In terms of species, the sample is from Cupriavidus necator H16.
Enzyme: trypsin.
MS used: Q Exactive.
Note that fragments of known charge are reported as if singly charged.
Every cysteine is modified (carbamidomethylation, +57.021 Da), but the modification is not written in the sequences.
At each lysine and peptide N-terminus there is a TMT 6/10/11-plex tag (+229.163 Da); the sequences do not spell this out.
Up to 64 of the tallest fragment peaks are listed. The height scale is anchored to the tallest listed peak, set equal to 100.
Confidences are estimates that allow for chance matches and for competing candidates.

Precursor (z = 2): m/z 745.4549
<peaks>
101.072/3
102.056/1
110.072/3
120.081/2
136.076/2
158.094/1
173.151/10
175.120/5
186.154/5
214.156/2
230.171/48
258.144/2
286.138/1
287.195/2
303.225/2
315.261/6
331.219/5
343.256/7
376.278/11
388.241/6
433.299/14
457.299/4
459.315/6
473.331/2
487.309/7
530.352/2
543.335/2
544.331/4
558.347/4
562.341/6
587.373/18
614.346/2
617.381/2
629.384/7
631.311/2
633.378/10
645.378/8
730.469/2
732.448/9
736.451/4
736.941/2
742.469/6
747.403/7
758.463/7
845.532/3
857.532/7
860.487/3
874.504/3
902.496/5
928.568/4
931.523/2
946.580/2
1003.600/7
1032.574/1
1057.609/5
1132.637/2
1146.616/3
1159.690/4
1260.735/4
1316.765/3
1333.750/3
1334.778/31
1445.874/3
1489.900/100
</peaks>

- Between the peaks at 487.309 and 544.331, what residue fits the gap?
  The gap equals 57.022 and corresponds to glycine (G), which has a residue mass of 57.021.

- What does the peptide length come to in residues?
  11 amino acid residues.

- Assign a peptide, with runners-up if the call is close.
  TGVGTIVAEGK
Confidence: 99%

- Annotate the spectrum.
  1489.900 prec; 230.171 cleaved tag; 433.299 y2; 376.278 y1; 633.378 y4; 732.448 y5; 645.378 b5; 758.463 b6; 487.309 b3; 1003.600 y8; 857.532 b7; 388.241 b2; 459.315 a3; 562.341 y3; 331.219 b1; 1057.609 b9; 736.451 prec-H2O^2; 544.331 b4; 928.568 b8; 1159.690 y10; 845.532 y6; 736.941 prec-NH3^2; 303.225 a1; 617.381 a5; 730.469 a6; 946.580 y7; 258.144 int(VGT); 102.056 imm(E)

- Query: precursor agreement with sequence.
  Compared with the calculated m/z (745.4531), the error amounts to +2.4 ppm.

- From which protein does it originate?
  CoA transferase subunit A (H16_A1331, Q0KC00), residues 122 to 132.

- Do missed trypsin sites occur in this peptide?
  None.